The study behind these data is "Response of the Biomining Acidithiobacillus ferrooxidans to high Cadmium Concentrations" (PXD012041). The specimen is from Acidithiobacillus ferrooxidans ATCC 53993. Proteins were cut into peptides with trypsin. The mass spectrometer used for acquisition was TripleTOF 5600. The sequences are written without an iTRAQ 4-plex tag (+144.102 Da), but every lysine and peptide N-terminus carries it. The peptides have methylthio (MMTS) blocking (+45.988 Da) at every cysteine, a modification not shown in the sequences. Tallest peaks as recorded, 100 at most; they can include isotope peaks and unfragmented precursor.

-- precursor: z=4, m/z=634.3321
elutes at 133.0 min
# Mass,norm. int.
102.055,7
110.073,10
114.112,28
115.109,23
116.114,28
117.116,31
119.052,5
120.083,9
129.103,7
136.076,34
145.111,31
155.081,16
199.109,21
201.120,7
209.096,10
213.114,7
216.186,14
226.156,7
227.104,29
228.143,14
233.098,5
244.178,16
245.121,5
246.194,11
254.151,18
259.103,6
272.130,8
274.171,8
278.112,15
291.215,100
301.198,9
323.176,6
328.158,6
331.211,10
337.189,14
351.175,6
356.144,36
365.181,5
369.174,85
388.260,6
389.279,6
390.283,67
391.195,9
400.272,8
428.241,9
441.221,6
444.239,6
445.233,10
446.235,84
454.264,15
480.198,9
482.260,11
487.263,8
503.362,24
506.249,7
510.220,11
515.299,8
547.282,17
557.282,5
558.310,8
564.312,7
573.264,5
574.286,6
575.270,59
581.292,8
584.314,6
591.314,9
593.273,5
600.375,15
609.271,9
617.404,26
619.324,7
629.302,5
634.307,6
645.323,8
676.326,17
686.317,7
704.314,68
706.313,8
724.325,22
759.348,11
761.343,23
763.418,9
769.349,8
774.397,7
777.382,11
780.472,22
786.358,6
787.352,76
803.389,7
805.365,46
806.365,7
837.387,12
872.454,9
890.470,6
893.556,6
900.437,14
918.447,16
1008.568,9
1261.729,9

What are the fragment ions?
[(291.215, "y1"), (390.283, "y2"), (503.362, "y3"), (617.404, "y4"), (780.472, "y5"), (893.556, "y6"), (1008.568, "y7"), (1261.729, "y10"), (244.178, "b1"), (331.211, "b2"), (446.235, "b3"), (575.270, "b4"), (704.314, "b5"), (805.365, "b6"), (918.447, "b7"), (600.375, "y4-NH3"), (686.317, "b5-H2O"), (787.352, "b6-H2O"), (900.437, "b7-H2O"), (216.186, "a1"), (547.282, "a4"), (676.326, "a5"), (155.081, "PG internal"), (227.104, "PE internal"), (254.151, "PGV internal"), (278.112, "YN internal"), (356.144, "PEE internal"), (369.174, "PGVD internal"), (391.195, "IYN internal"), (482.260, "PGVDI internal"), (510.220, "PEEPG internal"), (645.323, "PGVDIY internal"), (102.055, "imm. E"), (136.076, "imm. Y"), (114.112, "reporter"), (115.109, "reporter"), (116.114, "reporter"), (117.116, "reporter"), (806.365, "b6 13C")]

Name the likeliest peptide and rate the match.
VSDEETLPEEPGVDIYNLVK
Certainty: 99%
Other contenders: nothing close

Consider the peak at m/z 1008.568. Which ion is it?
The signal at m/z 1008.568 is annotated y7: the last 7 residues (DIYNLVK), charge 1+.

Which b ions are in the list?
b1, b2, b3, b4, b5, b6 and b7.

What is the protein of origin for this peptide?
DNA-directed RNA polymerase subunit beta (rpoB, B5ELX2), residues 745 to 764.